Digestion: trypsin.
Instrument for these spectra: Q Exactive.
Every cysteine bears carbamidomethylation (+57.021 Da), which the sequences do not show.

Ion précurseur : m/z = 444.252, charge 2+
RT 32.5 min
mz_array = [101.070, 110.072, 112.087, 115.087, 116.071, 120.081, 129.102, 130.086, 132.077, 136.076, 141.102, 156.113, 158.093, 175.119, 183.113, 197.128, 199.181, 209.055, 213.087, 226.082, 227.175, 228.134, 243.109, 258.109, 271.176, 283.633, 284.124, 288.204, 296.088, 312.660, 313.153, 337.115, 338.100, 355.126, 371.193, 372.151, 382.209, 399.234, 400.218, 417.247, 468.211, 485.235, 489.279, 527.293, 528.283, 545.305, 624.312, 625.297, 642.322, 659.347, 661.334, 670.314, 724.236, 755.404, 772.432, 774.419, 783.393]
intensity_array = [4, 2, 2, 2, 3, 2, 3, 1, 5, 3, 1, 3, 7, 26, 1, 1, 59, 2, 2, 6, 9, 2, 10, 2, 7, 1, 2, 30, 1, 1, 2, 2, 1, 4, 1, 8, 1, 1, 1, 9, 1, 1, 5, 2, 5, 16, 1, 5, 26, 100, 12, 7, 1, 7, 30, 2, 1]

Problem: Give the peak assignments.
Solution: 112.087: Imm-R-17 | 158.093: y(1)-17 | 175.119: y(1) | 199.181: a(2) | 227.175: b(2) | 271.176: y(2)-17 | 288.204: y(2) | 489.279: y(4) | 774.419: y(7)

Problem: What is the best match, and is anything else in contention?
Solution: LIGDSNLR
Reliability: 0.95
Further peaks fit a co-eluting peptide: LLNQELR/2 at m/z 443.26, with 417.247: y(3) | 545.305: y(4) | 659.347: y(5) | 772.432: y(6)